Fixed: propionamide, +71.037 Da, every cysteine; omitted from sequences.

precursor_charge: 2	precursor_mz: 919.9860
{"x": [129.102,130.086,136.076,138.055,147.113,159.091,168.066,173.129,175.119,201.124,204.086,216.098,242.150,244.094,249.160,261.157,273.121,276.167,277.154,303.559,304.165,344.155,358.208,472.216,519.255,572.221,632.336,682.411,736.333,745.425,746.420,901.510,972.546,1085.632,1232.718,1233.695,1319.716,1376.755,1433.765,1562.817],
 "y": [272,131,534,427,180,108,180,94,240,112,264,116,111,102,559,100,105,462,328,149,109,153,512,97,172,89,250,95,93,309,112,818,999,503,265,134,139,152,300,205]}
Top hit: YLEGGSFIAGVLIQDTR - 99%
Elemental formula: C83H131N21O26
Theoretical neutral mass: 1837.9574 Da
Explained intensity: 62%
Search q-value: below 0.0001
Taxon: Bos taurus
Neutral mass: 1837.957 Da
Order not shown by the fragments: Y1-L2, G5-F7, G10-V11, Q14-D15
Annotated peaks: 136.076 Y immonium, 175.119 y1, 216.098 int. QD-CO, 242.150 int. IQ, 244.094 int. QD, 249.160 a2, 276.167 y2, 277.154 b2, 519.255 y4, 632.336 y5, 736.333 b7-H2O, 745.425 y6, 901.510 y8, 972.546 y9, 1085.632 y10, 1376.755 y13, 1433.765 y14, 1562.817 y15

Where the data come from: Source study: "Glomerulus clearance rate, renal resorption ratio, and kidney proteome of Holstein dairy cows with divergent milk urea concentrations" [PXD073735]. Origin (species): Bos taurus. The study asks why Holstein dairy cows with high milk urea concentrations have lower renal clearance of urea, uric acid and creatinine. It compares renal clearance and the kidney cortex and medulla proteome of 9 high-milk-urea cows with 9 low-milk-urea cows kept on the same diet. Recorded for this sample: strain: German Holstein; material: kidney cortex and medulla; medium: total mixed ration, 15% crude protein. Digest: trypsin. Acquired on Q Exactive HF.